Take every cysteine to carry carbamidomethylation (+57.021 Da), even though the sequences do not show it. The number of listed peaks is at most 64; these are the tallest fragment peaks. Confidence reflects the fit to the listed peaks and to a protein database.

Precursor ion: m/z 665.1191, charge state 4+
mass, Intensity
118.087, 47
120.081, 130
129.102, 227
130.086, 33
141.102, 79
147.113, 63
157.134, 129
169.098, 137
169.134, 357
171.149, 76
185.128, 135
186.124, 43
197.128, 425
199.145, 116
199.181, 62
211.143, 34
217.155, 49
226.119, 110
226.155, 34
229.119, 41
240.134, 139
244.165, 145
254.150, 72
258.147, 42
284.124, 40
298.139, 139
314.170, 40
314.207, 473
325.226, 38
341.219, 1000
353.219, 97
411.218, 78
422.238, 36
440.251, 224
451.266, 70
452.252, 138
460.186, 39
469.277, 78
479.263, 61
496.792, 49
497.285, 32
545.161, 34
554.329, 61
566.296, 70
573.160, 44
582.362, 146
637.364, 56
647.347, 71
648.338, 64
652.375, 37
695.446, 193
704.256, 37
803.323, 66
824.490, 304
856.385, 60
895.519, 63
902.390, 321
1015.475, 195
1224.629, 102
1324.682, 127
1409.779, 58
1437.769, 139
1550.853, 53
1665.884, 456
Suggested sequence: AIEKPIYN(deam)HVTGLLDPAELIQPPK (0.80); anything else (0.20)
Measured neutral mass: 2656.447 Da
Annotation:
147.113: y1
244.165: y2
341.219: y3
469.277: y4
582.362: y5
695.446: y6
824.490: y7
895.519: y8
496.792: y9^2
185.128: b2
314.170: b3
1324.682: b12
1437.769: b13
1550.853: b14
1665.884: b15
129.102: y1-18
130.086: y1-17
226.155: y2-18
451.266: y4-18
452.252: y4-17
157.134: a2
1409.779: a13
141.102: int. PA-28
169.098: int. PA
211.143: int. PI
226.119: int. QP
229.119: int. LD
240.134: int. EK-18
258.147: int. EK
284.124: int. DPA
298.139: int. PAE

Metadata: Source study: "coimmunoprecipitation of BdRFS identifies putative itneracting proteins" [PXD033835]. Taxonomy: Brachypodium distachyon. Experimental condition: material: leaf; health: healthy; extract: co-immunoprecipitation eluate, in-gel trypsin digest. The enzyme used for digestion was trypsin. The mass spectrometer was Q Exactive HF. Note that fragments of known charge are reported as if singly charged.